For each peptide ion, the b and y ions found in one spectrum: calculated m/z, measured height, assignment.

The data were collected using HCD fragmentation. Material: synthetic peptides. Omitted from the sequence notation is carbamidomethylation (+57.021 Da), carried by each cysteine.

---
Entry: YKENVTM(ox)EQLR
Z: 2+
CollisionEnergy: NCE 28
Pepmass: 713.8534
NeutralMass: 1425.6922
mzs: [175.119,288.203,292.166,416.262,421.208,535.251,545.304,568.274,632.322,634.320,692.340,735.367,793.387,882.403,892.456,1006.499,1011.445,1135.541,1139.504,1252.588]
intensities: [170,80,820,130,410,90,140,20,650,310,200,60,860,30,210,490,30,1000,30,40]
label: ["y1","y2","b2","y3","b3","b4","y4","y9++","y10++","b5","y5","b6","y6","b7","y7","y8","b8","y9","b9","b10"]

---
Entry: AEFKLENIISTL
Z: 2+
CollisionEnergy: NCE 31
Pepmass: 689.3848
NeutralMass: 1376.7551
mzs: [132.102,201.087,233.150,320.182,348.155,416.714,433.266,473.256,476.250,515.811,573.314,589.334,718.377,832.420,945.504,1030.614,1058.588,1145.620,1177.683,1246.668]
intensities: [130,200,650,190,50,100,40,80,60,10,40,180,190,800,1000,60,220,70,30,10]
label: ["y1","b2","y2","y3","b3","b7++","y4","b8++","b4","y9++","b10++","b5","b6","b7","b8","y9","b9","b10","y10","b11"]

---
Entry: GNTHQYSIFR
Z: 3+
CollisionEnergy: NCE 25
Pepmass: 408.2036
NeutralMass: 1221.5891
mzs: [161.597,172.072,175.119,218.139,261.655,322.187,394.670,407.216,410.178,435.271,475.746,522.303,526.270,538.237,583.291,685.367,701.300,788.332,813.425]
intensities: [20,110,180,50,30,1000,20,10,30,740,190,710,370,60,30,180,40,40,310]
label: ["y2++","b2","y1","y3++","y4++","y2","b7++","y6++","b4","y3","y7++","y4","y8++","b5","y9++","y5","b6","b7","y6"]